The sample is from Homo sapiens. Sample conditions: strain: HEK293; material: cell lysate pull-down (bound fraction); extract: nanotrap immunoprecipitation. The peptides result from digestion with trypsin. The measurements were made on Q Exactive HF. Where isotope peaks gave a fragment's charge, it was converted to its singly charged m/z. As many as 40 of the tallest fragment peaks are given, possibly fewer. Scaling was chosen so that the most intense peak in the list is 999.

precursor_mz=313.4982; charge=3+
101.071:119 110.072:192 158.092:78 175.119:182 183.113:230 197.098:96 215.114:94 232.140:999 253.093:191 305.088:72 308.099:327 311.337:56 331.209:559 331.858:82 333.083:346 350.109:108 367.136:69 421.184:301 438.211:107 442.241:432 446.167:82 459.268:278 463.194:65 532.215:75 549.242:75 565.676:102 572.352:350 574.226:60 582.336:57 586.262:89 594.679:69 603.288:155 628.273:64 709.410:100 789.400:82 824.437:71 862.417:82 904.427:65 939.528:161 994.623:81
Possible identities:
1) NDHIQVGR (confidence 99%)
Formula: C38H63N15O13 | Theoretical neutral mass: 937.4730 Da | Share of listed intensity explained: 57% | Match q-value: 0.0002 | Protein match: DnaJ homolog subfamily C member 10 (DNAJC10, Q8IXB1) | Precursor neutral mass: 937.473 Da | Stretches of unproven order: none
Marked peaks: imm Q (101.071), imm H (110.072), y1-NH3 (158.092), y1 (175.119), y2-NH3 (215.114), y2 (232.140), internal-DH (253.093), y3 (331.209), b3-NH3 (350.109), b3 (367.136), y4-NH3 (442.241), y4 (459.268), b4-NH3 (463.194), y5 (572.352), y6 (709.410), y7 (824.437)